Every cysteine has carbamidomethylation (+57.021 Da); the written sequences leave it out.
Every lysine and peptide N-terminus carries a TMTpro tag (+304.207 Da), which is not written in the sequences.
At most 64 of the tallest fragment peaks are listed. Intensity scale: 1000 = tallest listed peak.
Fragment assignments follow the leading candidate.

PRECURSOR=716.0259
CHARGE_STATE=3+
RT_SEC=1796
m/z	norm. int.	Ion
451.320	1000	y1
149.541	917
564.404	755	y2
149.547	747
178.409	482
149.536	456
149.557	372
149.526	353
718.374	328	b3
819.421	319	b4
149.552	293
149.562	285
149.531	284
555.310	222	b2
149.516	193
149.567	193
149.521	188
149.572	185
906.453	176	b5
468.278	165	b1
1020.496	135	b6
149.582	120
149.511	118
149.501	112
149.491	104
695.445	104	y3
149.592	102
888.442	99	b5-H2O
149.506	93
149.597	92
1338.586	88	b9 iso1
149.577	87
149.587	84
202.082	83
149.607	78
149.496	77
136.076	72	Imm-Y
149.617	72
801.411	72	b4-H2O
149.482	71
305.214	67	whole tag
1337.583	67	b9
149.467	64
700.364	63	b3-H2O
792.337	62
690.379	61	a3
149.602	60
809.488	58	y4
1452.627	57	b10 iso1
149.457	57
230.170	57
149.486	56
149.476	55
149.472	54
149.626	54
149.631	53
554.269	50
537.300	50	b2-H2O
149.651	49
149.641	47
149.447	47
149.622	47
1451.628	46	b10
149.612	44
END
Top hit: YSYTSNSDDNMLK
Confidence: 99%
Formula: C80[13C]14H146N18[15N]4O32S; Monoisotopic mass: 2145.0545 Da; Precursor mass error: +0.6 ppm; Share of listed intensity explained: 36%; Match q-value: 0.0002; Protein match: BTB/POZ domain-containing adapter for CUL3-mediated RhoA degradation protein 3 (KCTD10, Q9H3F6); Measured neutral mass: 2145.056 Da

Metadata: The sample comes from Homo sapiens. Enzyme used for proteolysis: trypsin. Which instrument and fragmentation? Orbitrap Fusion Lumos and HCD.